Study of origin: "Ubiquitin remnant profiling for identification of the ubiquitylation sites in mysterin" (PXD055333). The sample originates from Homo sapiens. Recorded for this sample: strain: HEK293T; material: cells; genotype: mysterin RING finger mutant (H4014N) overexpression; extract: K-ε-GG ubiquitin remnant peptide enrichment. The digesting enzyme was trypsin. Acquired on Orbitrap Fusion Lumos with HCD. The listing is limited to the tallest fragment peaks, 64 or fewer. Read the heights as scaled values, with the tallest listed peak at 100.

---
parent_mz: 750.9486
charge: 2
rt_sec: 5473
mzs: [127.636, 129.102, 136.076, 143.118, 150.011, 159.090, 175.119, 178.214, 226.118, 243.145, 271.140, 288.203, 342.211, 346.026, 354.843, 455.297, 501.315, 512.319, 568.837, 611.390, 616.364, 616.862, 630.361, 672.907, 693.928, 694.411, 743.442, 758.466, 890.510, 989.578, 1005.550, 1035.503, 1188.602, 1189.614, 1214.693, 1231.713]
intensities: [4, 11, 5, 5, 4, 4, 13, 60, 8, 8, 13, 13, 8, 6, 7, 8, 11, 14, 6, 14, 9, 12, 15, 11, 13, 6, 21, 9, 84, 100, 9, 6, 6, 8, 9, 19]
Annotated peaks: a2 129.102; y1 175.119; y2 288.203; internal VLK(gg) 455.297; y4 501.315; b4 512.319; b5 611.390; y9++ 616.364; y9++ M+1 616.862; y5 630.361; y10++ 672.907; y6 743.442; b6 758.466; y7 890.510; y8 989.578; y9-NH3 1214.693; y9 1231.713
Ranking:
* GVLK(gg)VFLENVIR 99%
Elemental formula: C69H117N19O18
Calculated mass: 1499.8824 Da
Error: +0.2 ppm
Backbone bonds with an ion: 9 of 11
Source protein: Histone H4 (H4C1, P62805)
Location: 57-68
Observed mass: 1499.883 Da